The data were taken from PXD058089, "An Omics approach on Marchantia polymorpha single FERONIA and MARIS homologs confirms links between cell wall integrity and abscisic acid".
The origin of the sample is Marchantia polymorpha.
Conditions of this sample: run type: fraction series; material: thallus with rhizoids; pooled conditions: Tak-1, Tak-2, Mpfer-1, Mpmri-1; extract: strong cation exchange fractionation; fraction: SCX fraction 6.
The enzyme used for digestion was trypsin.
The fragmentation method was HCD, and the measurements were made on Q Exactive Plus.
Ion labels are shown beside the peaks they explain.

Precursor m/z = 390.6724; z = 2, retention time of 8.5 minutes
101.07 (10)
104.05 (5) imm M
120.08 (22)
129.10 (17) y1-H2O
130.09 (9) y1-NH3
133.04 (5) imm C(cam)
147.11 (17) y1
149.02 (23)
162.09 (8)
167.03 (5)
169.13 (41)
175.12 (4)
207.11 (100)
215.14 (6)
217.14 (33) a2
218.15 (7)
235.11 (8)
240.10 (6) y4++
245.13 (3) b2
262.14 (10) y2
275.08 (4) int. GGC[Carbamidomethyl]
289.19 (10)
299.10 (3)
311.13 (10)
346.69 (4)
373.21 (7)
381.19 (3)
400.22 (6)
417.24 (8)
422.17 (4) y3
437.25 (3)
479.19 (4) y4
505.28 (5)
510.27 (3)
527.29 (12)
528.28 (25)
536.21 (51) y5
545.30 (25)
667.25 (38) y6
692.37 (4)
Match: IMGGC[Carbamidomethyl]DK
Conf.: firm
Molecular formula: C30H53N9O11S2
Monoisotopic mass: 779.3306 Da
Matched intensity: 36%
Observed mass: 779.330 Da
Apparently also in the isolation window: SFQQAAK [z=2] - y2 218.15, b2 235.11, y3 289.19, y4 417.24, y5 545.30, y6 692.37